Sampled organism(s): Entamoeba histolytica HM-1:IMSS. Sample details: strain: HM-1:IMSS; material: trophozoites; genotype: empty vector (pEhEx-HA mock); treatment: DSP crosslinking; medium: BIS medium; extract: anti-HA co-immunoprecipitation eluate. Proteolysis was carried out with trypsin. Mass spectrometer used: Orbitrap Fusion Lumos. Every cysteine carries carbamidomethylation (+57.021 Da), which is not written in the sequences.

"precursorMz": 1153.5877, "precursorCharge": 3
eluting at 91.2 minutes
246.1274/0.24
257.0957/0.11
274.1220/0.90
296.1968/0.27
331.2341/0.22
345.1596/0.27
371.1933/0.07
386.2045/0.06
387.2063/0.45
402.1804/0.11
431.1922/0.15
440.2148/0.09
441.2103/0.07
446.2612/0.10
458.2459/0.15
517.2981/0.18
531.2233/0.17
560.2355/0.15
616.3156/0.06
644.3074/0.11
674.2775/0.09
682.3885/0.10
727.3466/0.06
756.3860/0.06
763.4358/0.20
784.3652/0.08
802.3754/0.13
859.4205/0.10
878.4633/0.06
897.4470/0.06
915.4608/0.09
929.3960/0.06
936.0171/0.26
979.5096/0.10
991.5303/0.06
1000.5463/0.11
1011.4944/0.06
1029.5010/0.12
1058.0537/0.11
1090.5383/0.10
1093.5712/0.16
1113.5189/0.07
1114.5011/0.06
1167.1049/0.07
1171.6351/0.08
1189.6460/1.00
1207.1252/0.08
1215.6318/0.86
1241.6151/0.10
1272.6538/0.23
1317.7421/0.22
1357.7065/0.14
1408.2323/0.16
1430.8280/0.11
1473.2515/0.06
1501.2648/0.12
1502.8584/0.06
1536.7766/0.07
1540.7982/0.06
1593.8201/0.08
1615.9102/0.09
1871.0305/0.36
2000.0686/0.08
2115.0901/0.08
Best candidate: ICLAGETGLNPFADEPSANALKPITDFVADLAK, probability 0.99
PTMs: only the fixed ones | Chemical formula: C154H244N38O50S | Precursor mass error: -0.8 ppm | Protein match: Nucleotide binding protein 2, putative (EHI_000610, C4LZB2) | Residues: 238-270 | Taxon: Entamoeba histolytica | Order taken from the database: I1-C2, G5-E6, P16-A18, N19-A20, P23-I24, F27-V28, L31-K33
Identified fragments:
246.1274/0.24 (a2)
257.0957/0.11 (none)
274.1220/0.90 (b2)
296.1968/0.27 (none)
331.2341/0.22 (y3)
345.1596/0.27 (int. CLA)
371.1933/0.07 (int. LAGE)
386.2045/0.06 (int. TGLN)
387.2063/0.45 (b3)
402.1804/0.11 (int. CLAG)
431.1922/0.15 (int. PFAD)
440.2148/0.09 (none)
441.2103/0.07 (int. PSANA)
446.2612/0.10 (y4)
458.2459/0.15 (b4)
517.2981/0.18 (y5)
531.2233/0.17 (none)
560.2355/0.15 (int. PFADE)
616.3156/0.06 (a6)
644.3074/0.11 (b6)
674.2775/0.09 (none)
682.3885/0.10 (none)
727.3466/0.06 (b7-H2O)
756.3860/0.06 (none)
763.4358/0.20 (y7)
784.3652/0.08 (b8-H2O)
802.3754/0.13 (b8)
859.4205/0.10 (none)
878.4633/0.06 (y8)
897.4470/0.06 (b9-H2O)
915.4608/0.09 (b9)
929.3960/0.06 (none)
936.0171/0.26 (y18(2+))
979.5096/0.10 (y9)
991.5303/0.06 (y19-H2O(2+))
1000.5463/0.11 (y19(2+))
1011.4944/0.06 (b10-H2O)
1029.5010/0.12 (b10)
1058.0537/0.11 (y20(2+))
1090.5383/0.10 (none)
1093.5712/0.16 (y21(2+))
1113.5189/0.07 (none)
1114.5011/0.06 (none)
1167.1049/0.07 (y22(2+))
1171.6351/0.08 (y11-H2O)
1189.6460/1.00 (y11)
1207.1252/0.08 (y23-NH3(2+))
1215.6318/0.86 (y23(2+))
1241.6151/0.10 (none)
1272.6538/0.23 (y24(2+))
1317.7421/0.22 (y12)
1357.7065/0.14 (y26(2+))
1408.2323/0.16 (y27(2+))
1430.8280/0.11 (y13)
1473.2515/0.06 (none)
1501.2648/0.12 (y29(2+))
1502.8584/0.06 (none)
1536.7766/0.07 (y30(2+))
1540.7982/0.06 (none)
1593.8201/0.08 (none)
1615.9102/0.09 (y15)
1871.0305/0.36 (y18)
2000.0686/0.08 (y19)
2115.0901/0.08 (y20)